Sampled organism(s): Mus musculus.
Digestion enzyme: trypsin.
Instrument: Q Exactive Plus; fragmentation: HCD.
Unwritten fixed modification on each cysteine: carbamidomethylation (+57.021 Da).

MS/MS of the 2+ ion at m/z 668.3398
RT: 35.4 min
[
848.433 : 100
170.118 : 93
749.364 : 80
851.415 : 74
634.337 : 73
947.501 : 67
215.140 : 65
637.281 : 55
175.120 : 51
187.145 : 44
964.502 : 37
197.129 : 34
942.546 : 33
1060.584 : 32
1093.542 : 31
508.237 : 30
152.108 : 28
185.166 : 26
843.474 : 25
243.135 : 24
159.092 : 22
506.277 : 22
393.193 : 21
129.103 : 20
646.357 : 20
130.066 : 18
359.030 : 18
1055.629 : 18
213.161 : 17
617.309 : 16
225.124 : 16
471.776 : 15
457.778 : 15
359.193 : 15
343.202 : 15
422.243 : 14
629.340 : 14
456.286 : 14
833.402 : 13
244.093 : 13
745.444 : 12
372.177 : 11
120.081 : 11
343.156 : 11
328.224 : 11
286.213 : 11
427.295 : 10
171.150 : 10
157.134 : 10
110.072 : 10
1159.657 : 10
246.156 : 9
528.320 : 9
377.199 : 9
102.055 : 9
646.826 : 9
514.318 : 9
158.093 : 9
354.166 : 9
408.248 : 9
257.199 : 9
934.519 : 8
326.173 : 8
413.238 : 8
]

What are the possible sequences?
ELEIK(hib)EMMAR - high, 90%

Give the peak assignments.
102.055 a1, 158.093 y1-NH3, 175.120 y1, 215.140 a2, 225.124 b2-H2O, 243.135 b2, 246.156 y2, 354.166 b3-H2O, 372.177 b3, 377.199 y3, 508.237 y4, 637.281 y5, 833.402 y6-H2O, 851.415 y6, 964.502 y7, 1093.542 y8

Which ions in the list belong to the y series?
y1, y2, y3, y4, y5, y6, y7 and y8.

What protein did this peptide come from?
Rho-associated protein kinase 2 (Rock2, P70336), residues 947 to 956.

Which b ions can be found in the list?
b2 and b3.